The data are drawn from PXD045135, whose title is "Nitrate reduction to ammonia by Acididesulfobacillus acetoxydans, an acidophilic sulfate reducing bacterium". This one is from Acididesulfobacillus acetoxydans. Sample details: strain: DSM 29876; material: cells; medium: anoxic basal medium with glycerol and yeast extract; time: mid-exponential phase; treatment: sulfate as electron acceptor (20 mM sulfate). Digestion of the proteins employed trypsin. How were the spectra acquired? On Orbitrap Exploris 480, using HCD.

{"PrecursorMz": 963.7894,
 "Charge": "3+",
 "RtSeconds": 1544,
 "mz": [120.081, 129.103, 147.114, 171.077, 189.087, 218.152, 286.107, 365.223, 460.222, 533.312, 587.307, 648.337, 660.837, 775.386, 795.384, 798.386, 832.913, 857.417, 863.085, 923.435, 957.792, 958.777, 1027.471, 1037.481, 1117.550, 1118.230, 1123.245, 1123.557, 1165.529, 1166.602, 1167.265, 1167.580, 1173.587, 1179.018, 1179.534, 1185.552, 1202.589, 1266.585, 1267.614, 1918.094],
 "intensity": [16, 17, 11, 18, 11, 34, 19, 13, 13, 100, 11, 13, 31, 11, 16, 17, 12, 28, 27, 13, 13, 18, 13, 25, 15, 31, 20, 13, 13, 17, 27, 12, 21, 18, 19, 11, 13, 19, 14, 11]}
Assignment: STDPGSKDKGGELGFFTQNQM[+15.9949]DPAFAK
Estimated probability: 90%
Close rivals: nothing close
PTMs: oxidation on M21
Elemental formula: C125H189N33O44S
Calculated monoisotopic mass: 2888.3287 Da
Mass error: +6.1 ppm
Measured neutral mass: 2888.346 Da
Fragment annotation: 533.312 [y5] | 218.152 [y2] | 857.417 [y15-NH3²⁺] | 1037.481 [y9] | 286.107 [b3-H2O] | 1266.585 [y11] | 1179.018 [b22²⁺] | 171.077 [b2-H2O] | 129.103 [y1-H2O] | 120.081 [imm. F] | 795.384 [y7] | 957.792 [precursor-H2O³⁺] | 365.223 [y3] | 923.435 [y8] | 648.337 [y6] | 1165.529 [y10] | 1202.589 [y11-CH4SO] | 147.114 [y1] | 189.087 [b2]